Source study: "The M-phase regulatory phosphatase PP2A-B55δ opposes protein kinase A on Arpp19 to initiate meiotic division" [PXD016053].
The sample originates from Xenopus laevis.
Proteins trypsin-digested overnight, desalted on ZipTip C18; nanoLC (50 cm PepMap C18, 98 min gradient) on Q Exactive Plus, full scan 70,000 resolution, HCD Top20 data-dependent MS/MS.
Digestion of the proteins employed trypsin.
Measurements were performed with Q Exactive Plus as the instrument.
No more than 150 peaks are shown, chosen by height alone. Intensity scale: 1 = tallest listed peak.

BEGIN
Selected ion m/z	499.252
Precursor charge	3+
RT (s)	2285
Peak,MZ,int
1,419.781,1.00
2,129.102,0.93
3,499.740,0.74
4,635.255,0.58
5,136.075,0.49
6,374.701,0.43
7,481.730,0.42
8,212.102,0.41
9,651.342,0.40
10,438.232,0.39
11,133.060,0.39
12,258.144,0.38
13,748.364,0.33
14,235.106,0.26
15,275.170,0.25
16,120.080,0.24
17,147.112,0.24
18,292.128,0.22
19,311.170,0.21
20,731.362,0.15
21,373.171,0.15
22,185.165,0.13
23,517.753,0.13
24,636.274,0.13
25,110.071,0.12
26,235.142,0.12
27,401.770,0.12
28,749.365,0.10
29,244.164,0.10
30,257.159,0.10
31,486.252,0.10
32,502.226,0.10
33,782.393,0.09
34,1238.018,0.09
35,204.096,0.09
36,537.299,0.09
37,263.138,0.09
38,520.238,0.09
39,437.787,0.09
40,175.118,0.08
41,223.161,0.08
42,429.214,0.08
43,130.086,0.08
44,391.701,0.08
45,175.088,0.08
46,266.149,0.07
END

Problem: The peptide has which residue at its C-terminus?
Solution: Lysine [K].

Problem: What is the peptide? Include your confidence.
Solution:
1. DFKEDLPNVYQK (0.99)

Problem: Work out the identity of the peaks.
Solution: 120.08 is immonium F, 129.10 is y1-18, 130.09 is y1-17, 136.08 is immonium Y, 147.11 is y1, 212.10 is internal PN, 235.11 is a2, 235.14 is internal VY-28, 257.16 is y2-18, 258.14 is y2-17, 263.14 is internal VY, 275.17 is y2, 292.13 is internal YQ, 311.17 is internal PNV, 373.17 is internal KED, 374.70 is y6^2, 438.23 is y3, 486.25 is internal KEDL, 502.23 is b4-18, 520.24 is b4, 537.30 is y4, 651.34 is y5, 731.36 is y6-17

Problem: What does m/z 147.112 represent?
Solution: Peak at m/z 147.112, assigned y1: the last residue (K), charge 1+.

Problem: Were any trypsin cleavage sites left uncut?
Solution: Cleavage was missed after K3, for a total of 1.